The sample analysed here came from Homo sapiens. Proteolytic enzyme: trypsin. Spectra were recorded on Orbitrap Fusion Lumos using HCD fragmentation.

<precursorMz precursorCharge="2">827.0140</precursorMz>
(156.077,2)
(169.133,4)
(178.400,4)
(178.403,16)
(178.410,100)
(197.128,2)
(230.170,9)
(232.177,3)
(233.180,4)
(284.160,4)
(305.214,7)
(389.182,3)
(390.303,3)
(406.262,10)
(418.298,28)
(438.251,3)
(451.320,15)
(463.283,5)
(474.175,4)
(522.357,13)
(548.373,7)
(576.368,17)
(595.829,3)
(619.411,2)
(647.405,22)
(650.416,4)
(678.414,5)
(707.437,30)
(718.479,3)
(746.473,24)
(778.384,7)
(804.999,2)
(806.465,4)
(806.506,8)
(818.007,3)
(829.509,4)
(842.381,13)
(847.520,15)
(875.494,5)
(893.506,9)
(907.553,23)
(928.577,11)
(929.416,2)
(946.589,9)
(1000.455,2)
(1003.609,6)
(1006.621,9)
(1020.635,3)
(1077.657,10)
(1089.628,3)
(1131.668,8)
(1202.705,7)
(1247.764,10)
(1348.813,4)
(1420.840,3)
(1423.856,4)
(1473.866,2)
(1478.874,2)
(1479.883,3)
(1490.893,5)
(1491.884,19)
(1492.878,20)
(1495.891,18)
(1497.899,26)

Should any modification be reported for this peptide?
Modified: yes (a TMTpro tag on the N-terminus and a TMTpro tag on K11).

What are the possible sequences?
(tmtpro)-TGLAVTVGQAK(tmtpro) (prob. 0.99)

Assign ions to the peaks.
305.21 → whole tag
406.26 → b1
451.32 → y1
463.28 → b2
522.36 → y2
548.37 → a3
576.37 → b3
619.41 → a4
647.41 → b4
650.42 → y3
707.44 → y4
718.48 → a5
746.47 → b5
806.51 → y5
818.01 → precursor-H2O^2
829.51 → b6-H2O
847.52 → b6
907.55 → y6
928.58 → b7-H2O
946.59 → b7
1003.61 → b8
1006.62 → y7
1077.66 → y8
1131.67 → b9
1202.71 → b10
1247.76 → y10

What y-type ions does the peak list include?
y1, y2, y3, y4, y5, y6, y7, y8 and y10.

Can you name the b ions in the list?
b1, b2, b3, b4, b5, b6, b7, b8, b9 and b10.

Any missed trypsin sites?
Count: 0.

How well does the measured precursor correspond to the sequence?
m/z calculated: 827.0132. Resulting error: +1.0 ppm.